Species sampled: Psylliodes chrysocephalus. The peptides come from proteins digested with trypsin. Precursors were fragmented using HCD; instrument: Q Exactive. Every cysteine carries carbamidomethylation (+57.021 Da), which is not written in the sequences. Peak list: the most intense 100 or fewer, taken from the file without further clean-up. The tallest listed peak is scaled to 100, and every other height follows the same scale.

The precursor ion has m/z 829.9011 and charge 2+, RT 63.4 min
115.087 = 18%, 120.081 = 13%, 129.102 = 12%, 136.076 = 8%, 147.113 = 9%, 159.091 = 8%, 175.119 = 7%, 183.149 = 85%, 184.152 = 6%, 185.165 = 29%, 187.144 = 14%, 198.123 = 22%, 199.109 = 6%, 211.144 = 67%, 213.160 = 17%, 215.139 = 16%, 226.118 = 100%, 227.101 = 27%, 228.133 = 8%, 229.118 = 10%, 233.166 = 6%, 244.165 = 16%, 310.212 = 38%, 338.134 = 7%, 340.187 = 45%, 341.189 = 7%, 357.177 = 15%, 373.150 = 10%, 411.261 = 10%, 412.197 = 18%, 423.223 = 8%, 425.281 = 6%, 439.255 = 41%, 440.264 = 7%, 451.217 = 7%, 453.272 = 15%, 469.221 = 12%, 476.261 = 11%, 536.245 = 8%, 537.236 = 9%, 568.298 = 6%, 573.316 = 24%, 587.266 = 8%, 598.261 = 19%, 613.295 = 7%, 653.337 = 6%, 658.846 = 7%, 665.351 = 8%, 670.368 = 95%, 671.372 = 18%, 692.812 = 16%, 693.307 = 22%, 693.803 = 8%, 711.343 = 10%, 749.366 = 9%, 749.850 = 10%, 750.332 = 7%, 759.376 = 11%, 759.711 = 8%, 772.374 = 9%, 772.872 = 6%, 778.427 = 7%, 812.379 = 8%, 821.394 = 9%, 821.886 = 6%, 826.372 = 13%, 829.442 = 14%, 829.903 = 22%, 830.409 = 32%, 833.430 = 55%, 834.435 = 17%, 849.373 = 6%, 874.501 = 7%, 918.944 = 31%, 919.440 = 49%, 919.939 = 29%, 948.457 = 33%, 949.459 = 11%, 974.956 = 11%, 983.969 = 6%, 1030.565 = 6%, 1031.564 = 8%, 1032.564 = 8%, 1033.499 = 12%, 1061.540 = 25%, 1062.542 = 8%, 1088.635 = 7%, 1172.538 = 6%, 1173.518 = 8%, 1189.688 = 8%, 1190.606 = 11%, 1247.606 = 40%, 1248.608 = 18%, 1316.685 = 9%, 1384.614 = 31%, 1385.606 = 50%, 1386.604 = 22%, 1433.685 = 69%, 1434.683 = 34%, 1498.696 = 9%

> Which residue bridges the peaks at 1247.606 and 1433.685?
The spacing of 186.079 matches tryptophan (W), whose residue mass is 186.079.

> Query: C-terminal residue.
R, that is, arginine.

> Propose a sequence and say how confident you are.
* PQWGEIDYPPPFGR | very high, 99%

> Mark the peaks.
120.08,immonium F
136.08,immonium Y
159.09,immonium W
175.12,y1
198.12,a2
226.12,b2
373.15,WGE internal
412.20,b3
469.22,b4
476.26,y4
573.32,y5
598.26,b5
653.34,y6-NH3
670.37,y6
671.37,y6 iso1
711.34,b6
772.37,y13-H2O++
772.87,y13-H2O++ iso1
821.39,prec-NH3++
826.37,b7
829.90,prec++
830.41,prec++ iso1
833.43,y7
834.44,y7 iso1
948.46,y8
949.46,y8 iso1
1061.54,y9
1062.54,y9 iso1
1247.61,y11
1248.61,y11 iso1
1433.69,y12
1434.68,y12 iso1

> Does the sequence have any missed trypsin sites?
Missed sites: 0.

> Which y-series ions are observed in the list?
y1, y4, y5, y6, y7, y8, y9, y11 and y12.

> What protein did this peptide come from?
ATP-citrate synthase (PSYICH_LOCUS3022, A0A9P0CK62), residues 230 to 243.